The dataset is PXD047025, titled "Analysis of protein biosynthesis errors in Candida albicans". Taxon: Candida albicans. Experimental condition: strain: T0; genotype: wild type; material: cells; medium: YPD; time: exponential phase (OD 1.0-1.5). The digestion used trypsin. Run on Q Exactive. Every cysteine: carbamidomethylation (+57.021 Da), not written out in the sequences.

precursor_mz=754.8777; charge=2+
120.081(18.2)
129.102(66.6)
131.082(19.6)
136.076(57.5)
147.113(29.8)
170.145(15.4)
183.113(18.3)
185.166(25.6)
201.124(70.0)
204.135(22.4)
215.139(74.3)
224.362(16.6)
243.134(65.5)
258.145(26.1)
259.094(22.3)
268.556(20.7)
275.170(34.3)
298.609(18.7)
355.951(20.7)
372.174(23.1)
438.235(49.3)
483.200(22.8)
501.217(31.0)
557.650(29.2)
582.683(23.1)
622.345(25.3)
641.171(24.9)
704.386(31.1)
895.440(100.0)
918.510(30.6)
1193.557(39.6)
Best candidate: IEEELGSEAIYAGK
Est. probability: 0.99
Lower-ranked matches: none found
Elemental formula: C66H105N15O25 | Calculated monoisotopic mass: 1507.7406 Da | Share of listed intensity explained: 59% | Backbone bonds with an ion: 9 of 13 | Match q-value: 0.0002 | From protein: Enolase 1 (ENO1, P30575) | Residues: 419-432 | Protein's organism: Candida albicans | Precursor neutral mass: 1507.741 Da | Residues the ladder does not order: I1-E2, G6-E8, A9-I10
Fragment assignments:
y1 147.113
y2 204.135
y3 275.170
y4 438.235
y6 622.345
y9 895.440
b2 243.134
b3 372.174
b4 501.217
y1-H2O 129.102
y3-NH3 258.145
b4-H2O 483.200
a2 215.139
Y immonium 136.076